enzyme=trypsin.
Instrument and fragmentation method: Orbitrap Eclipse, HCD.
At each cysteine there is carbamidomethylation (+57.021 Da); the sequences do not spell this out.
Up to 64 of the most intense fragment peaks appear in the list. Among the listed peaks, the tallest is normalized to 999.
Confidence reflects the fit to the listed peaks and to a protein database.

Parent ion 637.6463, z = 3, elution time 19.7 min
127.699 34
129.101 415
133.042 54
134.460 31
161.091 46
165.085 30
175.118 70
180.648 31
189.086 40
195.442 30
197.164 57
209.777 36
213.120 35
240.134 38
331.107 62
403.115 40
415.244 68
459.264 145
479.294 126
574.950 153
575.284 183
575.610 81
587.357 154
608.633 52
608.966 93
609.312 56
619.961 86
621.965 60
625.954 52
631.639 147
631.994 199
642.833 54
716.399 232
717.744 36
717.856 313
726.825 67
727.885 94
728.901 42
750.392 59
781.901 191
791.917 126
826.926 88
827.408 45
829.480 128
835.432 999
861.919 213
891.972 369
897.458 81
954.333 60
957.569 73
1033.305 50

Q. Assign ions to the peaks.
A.
133.04 immonium C(cam)
161.09 a2
175.12 y1
189.09 b2
331.11 b3-18
415.24 y7^2
459.26 y4
479.29 y8^2
574.95 y14^3
575.28 y14^3+i
587.36 y5
608.63 y15^3
608.97 y15^3+i
631.64 p-18^3
716.40 y6
717.86 y12^2
726.83 b12^2
781.90 y13^2
829.48 y7
861.92 y14^2
954.33 b8
957.57 y8

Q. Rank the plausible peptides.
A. STCKGCMEKIEKGQVR 0.99